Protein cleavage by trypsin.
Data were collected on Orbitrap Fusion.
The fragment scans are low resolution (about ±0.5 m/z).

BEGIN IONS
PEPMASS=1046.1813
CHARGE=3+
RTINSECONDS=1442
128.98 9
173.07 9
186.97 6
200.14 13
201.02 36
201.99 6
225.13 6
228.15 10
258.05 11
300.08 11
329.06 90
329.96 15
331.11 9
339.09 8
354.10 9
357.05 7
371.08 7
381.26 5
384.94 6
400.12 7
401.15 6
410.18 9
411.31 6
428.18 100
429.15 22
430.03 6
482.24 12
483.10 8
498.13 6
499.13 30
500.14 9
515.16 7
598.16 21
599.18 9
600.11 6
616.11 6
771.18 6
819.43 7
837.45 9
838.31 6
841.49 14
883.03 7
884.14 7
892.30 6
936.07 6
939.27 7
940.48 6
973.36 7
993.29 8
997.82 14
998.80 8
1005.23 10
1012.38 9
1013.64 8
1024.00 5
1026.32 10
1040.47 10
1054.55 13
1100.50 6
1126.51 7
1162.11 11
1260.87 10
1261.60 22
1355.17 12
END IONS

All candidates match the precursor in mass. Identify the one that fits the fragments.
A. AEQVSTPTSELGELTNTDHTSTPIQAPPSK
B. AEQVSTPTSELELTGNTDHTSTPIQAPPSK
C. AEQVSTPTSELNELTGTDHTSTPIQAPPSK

C

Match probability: 99%
Peak annotations: [(128.98, "y1-H2O"), (173.07, "a2"), (201.02, "b2"), (258.05, "b5^2"), (329.06, "b3"), (331.11, "y3"), (400.12, "a4"), (410.18, "b4-H2O or y4-H2O"), (428.18, "y4 or b4"), (482.24, "y5-NH3"), (498.13, "b5-NH3"), (499.13, "y5"), (500.14, "y5 M+1"), (515.16, "b5"), (598.16, "b6-H2O"), (616.11, "b6"), (837.45, "y8"), (838.31, "y8 M+1"), (1012.38, "b10-H2O"), (1040.47, "parent-H2O^3"), (1162.11, "y22^2"), (1261.60, "y24^2"), (1355.17, "y26^2 or b26^2")]